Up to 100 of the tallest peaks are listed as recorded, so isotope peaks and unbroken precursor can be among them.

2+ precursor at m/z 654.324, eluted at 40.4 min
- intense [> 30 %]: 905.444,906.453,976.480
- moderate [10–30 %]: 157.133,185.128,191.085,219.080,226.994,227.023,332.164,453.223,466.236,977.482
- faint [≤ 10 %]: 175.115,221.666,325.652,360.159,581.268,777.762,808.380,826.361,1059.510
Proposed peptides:
1) ALM[+15.9949]APNLDSFGR | very strong
Formula: C56H90N16O18S; Calculated mass: 1306.6340 Da; Intensity explained: 85%; Organism: Homo sapiens; Neutral mass: 1306.633 Da; Stretches of unproven order: A1-L2, N6-L7, S9-G11
Annotated peaks: a2 (157.133) | y1 (175.115) | b2 (185.128) | int. M[+15.9949]A-CO (191.085) | int. M[+15.9949]A (219.080) | b3 (332.164) | y8^2 (453.223) | y4 (466.236) | y5 (581.268) | y7 (808.380) | y8 (905.444) | y8 isotope (906.453) | y9 (976.480) | y9 isotope (977.482) | y10-CH4SO (1059.510)

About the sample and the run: Material from Homo sapiens was analysed. The sample: treatment: bait: KAT6A-P300 fusion. Digestion: trypsin. Mass spectrometer Orbitrap Exploris 480, fragmentation HCD.